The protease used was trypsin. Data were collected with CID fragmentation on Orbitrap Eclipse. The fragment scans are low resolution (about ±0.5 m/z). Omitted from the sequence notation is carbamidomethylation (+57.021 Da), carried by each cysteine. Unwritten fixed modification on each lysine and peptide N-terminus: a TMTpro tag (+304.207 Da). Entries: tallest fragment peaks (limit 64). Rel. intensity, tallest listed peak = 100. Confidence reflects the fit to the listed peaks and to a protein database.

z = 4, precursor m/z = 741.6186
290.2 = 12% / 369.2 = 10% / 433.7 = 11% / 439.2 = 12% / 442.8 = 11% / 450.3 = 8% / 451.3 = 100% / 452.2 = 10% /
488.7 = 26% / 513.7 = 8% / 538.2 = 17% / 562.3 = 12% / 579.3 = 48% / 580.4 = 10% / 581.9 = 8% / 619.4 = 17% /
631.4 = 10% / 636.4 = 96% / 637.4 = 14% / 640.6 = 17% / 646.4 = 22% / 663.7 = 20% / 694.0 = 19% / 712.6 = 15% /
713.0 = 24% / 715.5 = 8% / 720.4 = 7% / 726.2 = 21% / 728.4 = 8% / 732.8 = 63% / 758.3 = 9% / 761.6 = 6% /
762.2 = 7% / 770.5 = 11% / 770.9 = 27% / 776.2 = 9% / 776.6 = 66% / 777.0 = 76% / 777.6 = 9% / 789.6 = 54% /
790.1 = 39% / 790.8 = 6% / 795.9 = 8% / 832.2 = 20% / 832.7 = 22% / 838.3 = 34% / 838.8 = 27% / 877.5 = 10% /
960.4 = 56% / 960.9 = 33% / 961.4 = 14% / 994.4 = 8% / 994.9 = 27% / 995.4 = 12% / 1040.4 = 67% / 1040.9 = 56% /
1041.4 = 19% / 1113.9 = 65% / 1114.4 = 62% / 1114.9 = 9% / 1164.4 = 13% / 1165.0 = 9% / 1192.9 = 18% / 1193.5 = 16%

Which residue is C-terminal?
Lysine [K].

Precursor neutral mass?
With 1.00728 as the proton mass, (m/z − 1.00728) × 4 = 2962.445 Da.

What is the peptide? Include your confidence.
- TDDLQVVSTDHCPFCFTGQK: very strong

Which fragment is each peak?
442.8	y5++
451.3	y1
452.2	y1 isotope
562.3	y2-NH3
579.3	y2
580.4	y2 isotope
581.9	b8++
619.4	y3-NH3
636.4	y3 or b3
720.4	y4-NH3
758.3	b11++
777.0	y17+++
838.3	b12++
877.5	b5
960.4	b14++
994.9	y14++
1040.4	b15++
1113.9	b16++
1164.4	b17++ or y17++
1192.9	b18++

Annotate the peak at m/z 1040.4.
m/z 1040.4: b15++, the first 15 residues (TDDLQVVSTDHCPFC), charge 2+.

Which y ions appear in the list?
y1, y2, y5, y14 and y17.